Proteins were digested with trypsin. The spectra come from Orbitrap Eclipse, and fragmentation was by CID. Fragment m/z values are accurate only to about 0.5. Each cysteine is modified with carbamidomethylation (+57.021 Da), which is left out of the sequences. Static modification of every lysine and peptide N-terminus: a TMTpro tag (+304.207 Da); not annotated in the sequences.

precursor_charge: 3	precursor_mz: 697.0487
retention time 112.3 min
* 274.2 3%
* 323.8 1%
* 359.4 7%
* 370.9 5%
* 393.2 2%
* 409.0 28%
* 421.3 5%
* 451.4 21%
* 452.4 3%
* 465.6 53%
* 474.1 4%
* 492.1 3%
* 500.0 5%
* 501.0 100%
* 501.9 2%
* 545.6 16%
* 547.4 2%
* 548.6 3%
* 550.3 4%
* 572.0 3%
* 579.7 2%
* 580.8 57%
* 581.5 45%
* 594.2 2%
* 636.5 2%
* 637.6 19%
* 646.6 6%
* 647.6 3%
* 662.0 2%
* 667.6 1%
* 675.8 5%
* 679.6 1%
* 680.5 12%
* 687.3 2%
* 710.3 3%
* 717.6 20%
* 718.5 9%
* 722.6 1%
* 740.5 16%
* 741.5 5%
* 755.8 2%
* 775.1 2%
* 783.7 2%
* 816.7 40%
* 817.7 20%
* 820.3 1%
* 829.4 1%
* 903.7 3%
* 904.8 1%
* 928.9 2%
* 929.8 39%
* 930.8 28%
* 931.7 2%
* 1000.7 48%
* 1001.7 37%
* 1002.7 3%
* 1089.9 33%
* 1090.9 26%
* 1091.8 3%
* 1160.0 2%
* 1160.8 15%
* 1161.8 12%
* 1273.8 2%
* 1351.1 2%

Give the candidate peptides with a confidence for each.
#1 ELVAVICPYCEK	99%

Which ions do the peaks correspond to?
359.4 = b4 2+, 370.9 = y3 2+, 409.0 = b5 2+, 451.4 = y1, 465.6 = b6 2+, 501.0 = y5 2+, 545.6 = b7 2+, 547.4 = b2, 572.0 = y6-H2O 2+, 580.8 = y6 2+, 594.2 = b8 2+, 637.6 = y7 2+, 646.6 = b3, 647.6 = b3 M+1, 675.8 = b9 2+, 687.3 = y8 2+, 717.6 = b4, 718.5 = b4 M+1, 740.5 = y3, 741.5 = y3 M+1, 816.7 = b5, 817.7 = b5 M+1, 903.7 = y4, 904.8 = y4 M+1, 929.8 = b6, 930.8 = b6 M+1, 1000.7 = y5, 1001.7 = y5 M+1, 1089.9 = b7, 1090.9 = b7 M+1, 1160.8 = y6, 1161.8 = y6 M+1, 1273.8 = y7